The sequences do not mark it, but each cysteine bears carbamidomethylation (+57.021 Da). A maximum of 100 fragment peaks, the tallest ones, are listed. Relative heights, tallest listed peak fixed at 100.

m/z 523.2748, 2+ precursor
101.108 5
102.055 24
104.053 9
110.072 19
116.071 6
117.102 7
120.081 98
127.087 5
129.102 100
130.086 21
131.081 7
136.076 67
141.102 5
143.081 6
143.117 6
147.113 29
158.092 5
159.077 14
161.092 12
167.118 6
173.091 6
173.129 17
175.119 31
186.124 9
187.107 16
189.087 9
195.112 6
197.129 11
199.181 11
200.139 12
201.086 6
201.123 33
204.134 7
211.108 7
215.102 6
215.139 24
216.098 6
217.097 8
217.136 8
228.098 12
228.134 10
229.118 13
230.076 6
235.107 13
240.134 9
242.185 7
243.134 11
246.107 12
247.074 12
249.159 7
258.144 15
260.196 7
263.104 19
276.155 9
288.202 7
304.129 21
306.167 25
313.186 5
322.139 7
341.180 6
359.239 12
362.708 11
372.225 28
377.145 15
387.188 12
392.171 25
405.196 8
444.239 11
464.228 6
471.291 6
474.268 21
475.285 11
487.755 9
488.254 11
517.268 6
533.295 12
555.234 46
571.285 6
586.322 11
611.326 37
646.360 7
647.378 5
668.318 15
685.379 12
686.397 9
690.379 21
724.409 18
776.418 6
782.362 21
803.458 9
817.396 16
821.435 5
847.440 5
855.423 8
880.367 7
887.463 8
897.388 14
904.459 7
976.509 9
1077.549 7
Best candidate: ASYLHDLAR
Reliability: almost certain, 99%
Precursor error: -0.2 ppm | Cleavages seen: 7 of 8 | Observed mass: 1044.535 Da | Order taken from the database: L7-A8
Peaks accounted for: 136.076 (immonium Y); 611.326 (y5); 175.119 (y1); 306.167 (y5²⁺); 304.129 (b3-H2O); 474.268 (y4); 110.072 (immonium H); 724.409 (y6); 159.077 (b2); 359.239 (y3); 362.708 (y6²⁺); 444.239 (y7²⁺); 487.755 (y8²⁺); 887.463 (y7); 131.081 (a2); 322.139 (b3); 158.092 (y1-NH3)
Likely interfering peptide: KMDLTAEELKEEK, 3+, precursor 521.94. Ions: 147.113 (y1); 276.155 (y2); 405.196 (y3); 488.254 (b4); 533.295 (y4); 904.459 (y7)

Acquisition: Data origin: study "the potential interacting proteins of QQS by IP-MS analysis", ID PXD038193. Sample: Arabidopsis thaliana. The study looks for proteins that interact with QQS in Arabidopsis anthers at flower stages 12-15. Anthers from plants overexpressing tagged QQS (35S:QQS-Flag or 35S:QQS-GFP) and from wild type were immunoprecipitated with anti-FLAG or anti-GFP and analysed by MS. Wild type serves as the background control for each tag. Proteins were cut into peptides with trypsin. The fragmentation method was HCD, and the measurements were made on LTQ.